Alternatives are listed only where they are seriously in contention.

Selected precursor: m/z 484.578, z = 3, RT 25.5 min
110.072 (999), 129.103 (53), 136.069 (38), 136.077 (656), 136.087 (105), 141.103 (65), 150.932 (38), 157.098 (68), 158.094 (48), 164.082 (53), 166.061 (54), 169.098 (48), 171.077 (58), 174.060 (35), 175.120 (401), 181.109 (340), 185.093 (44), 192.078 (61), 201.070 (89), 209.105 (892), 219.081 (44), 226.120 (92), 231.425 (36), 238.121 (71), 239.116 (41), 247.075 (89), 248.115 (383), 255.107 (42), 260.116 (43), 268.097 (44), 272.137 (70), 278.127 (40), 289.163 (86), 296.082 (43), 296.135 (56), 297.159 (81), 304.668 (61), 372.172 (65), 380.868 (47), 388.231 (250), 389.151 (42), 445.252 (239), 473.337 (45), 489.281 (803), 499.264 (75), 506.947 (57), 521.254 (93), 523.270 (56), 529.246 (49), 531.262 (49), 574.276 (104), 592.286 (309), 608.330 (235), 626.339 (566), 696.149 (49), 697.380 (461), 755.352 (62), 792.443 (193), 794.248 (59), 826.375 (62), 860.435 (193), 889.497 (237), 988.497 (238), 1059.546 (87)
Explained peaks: [(175.120, "y(1) +R"), (289.163, "y(2) +N"), (388.231, "y(3) +V"), (489.281, "y(4) +T"), (626.339, "y(5) +H"), (697.380, "y(6) +A"), (860.435, "y(7) +Y"), (988.497, "y(9) +GA"), (1059.546, "y(10) +A"), (209.105, "b(2) +HA"), (296.135, "b(3) +S"), (521.254, "b(6) +PAG"), (592.286, "b(7) +A"), (755.352, "b(8) +Y"), (826.375, "b(9) +A"), (158.094, "y(1)-17"), (272.137, "y(2)-17"), (608.330, "y(5)-18"), (304.668, "y(5)-18^2"), (278.127, "b(3)-18"), (574.276, "b(7)-18"), (181.109, "a(2)"), (141.103, "int PA-28"), (157.098, "int SP-28"), (169.098, "int PA"), (185.093, "int SP"), (226.120, "int PAG"), (239.116, "int HT"), (297.159, "int PAGA"), (372.172, "int YAH"), (531.262, "int PAGAYA"), (110.072, "H immonium"), (136.077, "Y immonium")]
Candidate: HASPAGAYAHTVNR
Certainty: almost certain
Formula: C62H94N22O19
From protein: Alkaline phosphatase, germ cell type (ALPG, P10696)
Position in protein: 172-185
Protein's organism: Homo sapiens

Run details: Species sampled: Homo sapiens. Fragment ions were generated by HCD.